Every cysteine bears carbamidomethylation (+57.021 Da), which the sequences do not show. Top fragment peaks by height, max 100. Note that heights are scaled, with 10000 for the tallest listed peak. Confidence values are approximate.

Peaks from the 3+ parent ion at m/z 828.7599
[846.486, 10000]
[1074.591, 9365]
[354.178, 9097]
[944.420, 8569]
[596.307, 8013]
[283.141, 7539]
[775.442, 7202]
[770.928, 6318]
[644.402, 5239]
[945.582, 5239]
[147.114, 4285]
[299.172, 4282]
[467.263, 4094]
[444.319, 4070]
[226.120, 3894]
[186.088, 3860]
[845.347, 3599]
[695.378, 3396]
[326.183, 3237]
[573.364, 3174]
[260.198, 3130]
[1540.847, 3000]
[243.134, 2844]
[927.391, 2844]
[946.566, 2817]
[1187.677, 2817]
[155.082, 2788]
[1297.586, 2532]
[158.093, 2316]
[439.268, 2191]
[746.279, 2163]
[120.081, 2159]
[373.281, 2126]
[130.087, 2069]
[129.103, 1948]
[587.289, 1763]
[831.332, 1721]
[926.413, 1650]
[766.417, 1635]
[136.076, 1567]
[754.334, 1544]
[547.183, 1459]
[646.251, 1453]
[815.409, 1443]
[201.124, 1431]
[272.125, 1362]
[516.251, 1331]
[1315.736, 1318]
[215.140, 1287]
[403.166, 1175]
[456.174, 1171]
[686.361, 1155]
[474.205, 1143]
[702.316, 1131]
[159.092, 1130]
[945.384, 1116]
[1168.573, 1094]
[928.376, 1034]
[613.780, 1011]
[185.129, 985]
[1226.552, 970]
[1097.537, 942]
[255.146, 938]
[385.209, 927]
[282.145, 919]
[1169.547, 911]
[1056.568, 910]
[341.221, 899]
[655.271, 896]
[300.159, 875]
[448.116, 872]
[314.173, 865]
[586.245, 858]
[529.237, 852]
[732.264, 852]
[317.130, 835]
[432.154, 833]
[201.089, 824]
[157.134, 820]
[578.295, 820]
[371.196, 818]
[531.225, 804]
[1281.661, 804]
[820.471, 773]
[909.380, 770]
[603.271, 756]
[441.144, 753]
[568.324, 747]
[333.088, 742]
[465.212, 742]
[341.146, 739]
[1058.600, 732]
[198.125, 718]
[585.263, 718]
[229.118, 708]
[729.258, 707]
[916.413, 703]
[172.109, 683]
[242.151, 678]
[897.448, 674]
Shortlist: none found

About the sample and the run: The biological material was derived from Homo sapiens. Digestion enzyme: trypsin. Instrument used: Q Exactive. Fragmentation used: HCD.